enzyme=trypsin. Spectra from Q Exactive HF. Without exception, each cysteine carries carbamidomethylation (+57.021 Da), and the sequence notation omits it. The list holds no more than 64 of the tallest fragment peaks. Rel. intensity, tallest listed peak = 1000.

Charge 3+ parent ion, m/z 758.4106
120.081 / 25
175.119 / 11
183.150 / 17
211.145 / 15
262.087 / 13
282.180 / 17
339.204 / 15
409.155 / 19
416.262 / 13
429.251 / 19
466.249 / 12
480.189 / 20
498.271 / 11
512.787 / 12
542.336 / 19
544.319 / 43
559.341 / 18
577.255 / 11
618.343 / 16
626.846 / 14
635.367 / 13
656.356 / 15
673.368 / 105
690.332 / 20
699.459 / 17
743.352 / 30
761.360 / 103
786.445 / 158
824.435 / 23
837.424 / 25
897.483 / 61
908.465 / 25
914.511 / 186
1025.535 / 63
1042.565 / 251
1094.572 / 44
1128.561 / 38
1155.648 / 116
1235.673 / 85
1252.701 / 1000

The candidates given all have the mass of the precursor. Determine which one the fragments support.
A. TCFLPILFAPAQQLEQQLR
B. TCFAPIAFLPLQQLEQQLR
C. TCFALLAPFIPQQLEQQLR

It's B: TCFAPIAFLPLQQLEQQLR. For the b and y ions, the match counts are 9 for A, 16 for B and 12 for C.

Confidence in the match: 99%
Interpreted peaks: 175.12: y1; 416.26: y3; 544.32: y4; 673.37: y5; 786.45: y6; 914.51: y7; 1042.57: y8; 1155.65: y9; 1252.70: y10; 626.85: y10++; 262.09: b2; 409.16: b3; 480.19: b4; 577.26: b5; 690.33: b6; 761.36: b7; 897.48: y7-NH3; 1025.54: y8-NH3; 512.79: y8-H2O++; 1235.67: y10-NH3; 618.34: y10-NH3++; 743.35: b7-H2O; 183.15: internal-PI-CO; 211.15: internal-PI; 282.18: internal-API; 339.20: internal-PLQ; 429.25: internal-FAPI; 542.34: internal-PIAFL; 120.08: immonium F